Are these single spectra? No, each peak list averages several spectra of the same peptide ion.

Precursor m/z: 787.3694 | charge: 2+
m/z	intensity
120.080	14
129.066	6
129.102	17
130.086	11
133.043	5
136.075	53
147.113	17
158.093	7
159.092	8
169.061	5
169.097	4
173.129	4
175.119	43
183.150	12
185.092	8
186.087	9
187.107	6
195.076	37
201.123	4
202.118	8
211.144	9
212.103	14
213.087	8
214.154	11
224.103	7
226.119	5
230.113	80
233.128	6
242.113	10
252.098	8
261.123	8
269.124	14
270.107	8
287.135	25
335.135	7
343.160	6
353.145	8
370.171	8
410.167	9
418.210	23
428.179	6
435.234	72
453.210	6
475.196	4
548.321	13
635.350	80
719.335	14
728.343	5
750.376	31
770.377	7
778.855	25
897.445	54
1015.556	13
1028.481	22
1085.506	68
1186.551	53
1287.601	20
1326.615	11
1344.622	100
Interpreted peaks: 175.119 y1 +R | 435.234 y3 +PY | 548.321 y4 +L | 635.350 y5 +S | 750.376 y6 +D | 897.445 y7 +F | 1028.481 y8 +M | 1085.506 y9 +G | 1186.551 y10 +T | 1287.601 y11 +T | 1344.622 y12 +G | 230.113 b2 +TQ | 287.135 b3 +G | 158.093 y1-17 | 418.210 y3-17 | 1326.615 y12-18 | 212.103 b2-18 | 213.087 b2-17 | 269.124 b3-18 | 270.107 b3-17 | 370.171 b4-18 | 202.118 a2 | 778.855 precursor-17^2 | 173.129 int. SL-28 | 183.150 int. LP-28 | 186.087 int. QG | 201.123 int. SL | 211.144 int. LP | 233.128 int. PY-28 | 261.123 int. PY | 120.080 imm F | 136.075 imm Y
Call: TQGTTGMFDSLPYR (0.99)
Modified residues: none
Chemical formula: C68H104N18O23S
Calculated mass: 1572.7242 Da
Bond coverage: 11 of 13
Protein match: D-xylonate dehydratase YjhG (yjhG, P39358)
Protein positions: 123-136

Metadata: The sample is from Escherichia coli. Peptides were fragmented with HCD.